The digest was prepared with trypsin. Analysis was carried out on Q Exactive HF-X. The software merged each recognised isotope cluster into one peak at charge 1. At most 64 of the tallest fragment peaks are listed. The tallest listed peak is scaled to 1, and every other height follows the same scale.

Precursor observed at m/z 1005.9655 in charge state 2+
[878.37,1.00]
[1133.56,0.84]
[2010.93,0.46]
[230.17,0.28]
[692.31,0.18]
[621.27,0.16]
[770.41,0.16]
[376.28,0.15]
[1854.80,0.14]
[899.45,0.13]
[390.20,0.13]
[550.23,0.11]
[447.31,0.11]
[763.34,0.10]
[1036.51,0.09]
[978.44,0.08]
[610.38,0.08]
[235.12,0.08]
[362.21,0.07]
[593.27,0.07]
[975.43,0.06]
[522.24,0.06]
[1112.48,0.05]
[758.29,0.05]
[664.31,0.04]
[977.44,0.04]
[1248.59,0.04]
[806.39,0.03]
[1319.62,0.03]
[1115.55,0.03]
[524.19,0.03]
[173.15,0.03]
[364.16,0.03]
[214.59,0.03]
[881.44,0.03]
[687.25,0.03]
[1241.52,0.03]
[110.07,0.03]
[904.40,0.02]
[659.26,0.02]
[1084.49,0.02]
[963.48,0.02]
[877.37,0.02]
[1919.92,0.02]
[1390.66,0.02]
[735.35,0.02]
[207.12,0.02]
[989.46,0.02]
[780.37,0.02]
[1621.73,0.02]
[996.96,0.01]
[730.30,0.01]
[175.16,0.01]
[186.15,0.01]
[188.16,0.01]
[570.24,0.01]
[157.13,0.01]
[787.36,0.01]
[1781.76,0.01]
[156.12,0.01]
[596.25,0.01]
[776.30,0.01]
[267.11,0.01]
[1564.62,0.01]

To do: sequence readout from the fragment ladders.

Precursor: m/z 1005.9655; charge: 2+; neutral mass: 2009.916 Da.

We read the y series from the C-terminus, starting from water plus a proton (19.018):
y1 376.28: +357.26 = K(+229.16)
y2 447.31: +71.03 = A
y3 610.38: +163.07 = Y
y4 770.41: +160.03 = C(+57.02)
y5 899.45: +129.04 = E
y6 1036.51: +137.06 = H
y7 1133.56: +97.05 = P
y8 1248.59: +115.03 = D
y9 1319.62: +71.03 = A
y10 1390.66: +71.04 = A
y12 1621.73: +231.07 = a gap (could be A + C(+57.02), in either order)
End of the y ladder to MH+: 389.19 = C(+57.02) with the terminal +229.16

The b ladder begins at 1.007 (a proton) and is read from the N-terminus:
b1 390.20: +389.19 = C(+57.02) with the terminal +229.16
b2 550.23: +160.03 = C(+57.02)
b3 621.27: +71.04 = A
b4 692.31: +71.04 = A
b5 763.34: +71.03 = A
b6 878.37: +115.03 = D
b7 975.43: +97.06 = P
b8 1112.48: +137.05 = H
b9 1241.52: +129.04 = E
b11 1564.62: +323.10 = a gap (could be C(+57.02) + Y, in either order)
What remains between the final b ion and the whole peptide (MH+, less water)? 428.29 = a gap (could be A + K(+229.16), in either order)

The spectrum is assigned to [TMT6plex]-C[Carbamidomethyl]C[Carbamidomethyl]AAADPHEC[Carbamidomethyl]YAK[TMT6plex], calculated mass 2009.916 Da.

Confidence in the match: confident, 99%
Identified fragments:
* 110.07 = immonium H
* 207.12 = int PH-CO
* 230.17 = whole tag
* 235.12 = int PH
* 267.11 = int HE
* 362.21 = a1
* 364.16 = int PHE
* 376.28 = y1
* 390.20 = b1
* 447.31 = y2
* 522.24 = a2
* 524.19 = int PHEC[Carbamidomethyl]
* 550.23 = b2
* 593.27 = a3
* 610.38 = y3
* 621.27 = b3
* 664.31 = a4
* 687.25 = int PHEC[Carbamidomethyl]Y
* 692.31 = b4
* 735.35 = a5
* 758.29 = int PHEC[Carbamidomethyl]YA
* 763.34 = b5
* 770.41 = y4
* 878.37 = b6
* 881.44 = y5-H2O
* 899.45 = y5
* 975.43 = b7
* 996.96 = parent-H2O^2+
* 1036.51 = y6
* 1084.49 = a8
* 1112.48 = b8
* 1115.55 = y7-H2O
* 1133.56 = y7
* 1241.52 = b9
* 1248.59 = y8
* 1319.62 = y9
* 1390.66 = y10
* 1564.62 = b11
* 1621.73 = y12
* 2010.93 = parent